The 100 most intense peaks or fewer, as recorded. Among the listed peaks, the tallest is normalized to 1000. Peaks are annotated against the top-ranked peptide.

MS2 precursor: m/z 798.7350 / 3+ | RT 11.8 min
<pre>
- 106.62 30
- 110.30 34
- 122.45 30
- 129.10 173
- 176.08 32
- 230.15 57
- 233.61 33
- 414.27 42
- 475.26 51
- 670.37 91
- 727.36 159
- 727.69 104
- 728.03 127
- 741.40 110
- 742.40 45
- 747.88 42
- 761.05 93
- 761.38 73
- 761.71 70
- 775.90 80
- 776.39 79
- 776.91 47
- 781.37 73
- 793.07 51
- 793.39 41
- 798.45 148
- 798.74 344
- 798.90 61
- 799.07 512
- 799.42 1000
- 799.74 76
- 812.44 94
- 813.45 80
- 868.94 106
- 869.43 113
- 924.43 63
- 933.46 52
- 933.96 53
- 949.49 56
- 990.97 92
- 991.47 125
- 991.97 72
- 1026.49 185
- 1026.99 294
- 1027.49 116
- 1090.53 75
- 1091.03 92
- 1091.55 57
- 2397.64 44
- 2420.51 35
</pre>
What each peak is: 670.37: y7, 741.40: y8 +A, 812.44: y9 +A, 949.49: y10 +H, 475.26: y10++, 775.90: y16++, 868.94: y17++ +W, 933.46: y18++ +E, 990.97: y19++ +D, 1090.53: y21++ +KA, 727.36: y21+++, 761.05: y22+++ +T, 414.27: b4, 1026.49: b20++, 924.43: y18-H2O++, 793.07: p-NH3+++, 798.74: p+++, 230.15: int. TK, 727.69: y21+++ M+1, 728.03: y21+++ M+2, 742.40: y8 M+1, 761.38: y22+++ M+1, 761.71: y22+++ M+2, 799.07: p+++ M+1, 813.45: y9 M+1, 869.43: y17++ M+1, 933.96: y18++ M+1, 991.47: y19++ M+1, 991.97: y19++ M+2, 1026.99: b20++ M+1, 1027.49: b20++ M+2, 1091.03: y21++ M+1
Putative peptide: LTKADEWGASEKEHAAAAQGPAR (90%)
PTMs: none
Elemental formula: C102H160N32O35
Source protein: RNA pseudouridylate synthase (DEACI_0152, A0A8S0WHQ4)
Residues: 21-43
Species: Acididesulfobacillus acetoxydans
Measured neutral mass: 2393.183 Da

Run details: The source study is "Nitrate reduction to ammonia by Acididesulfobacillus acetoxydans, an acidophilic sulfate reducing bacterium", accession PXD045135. Taxonomy: Acididesulfobacillus acetoxydans. Sample details: strain: DSM 29876; material: cells; medium: anoxic basal medium with glycerol and yeast extract; time: mid-exponential phase; treatment: sulfate as electron acceptor (20 mM sulfate). Protease for the digest: trypsin. The measurements used Orbitrap Exploris 480 as the mass spectrometer and HCD for fragmentation.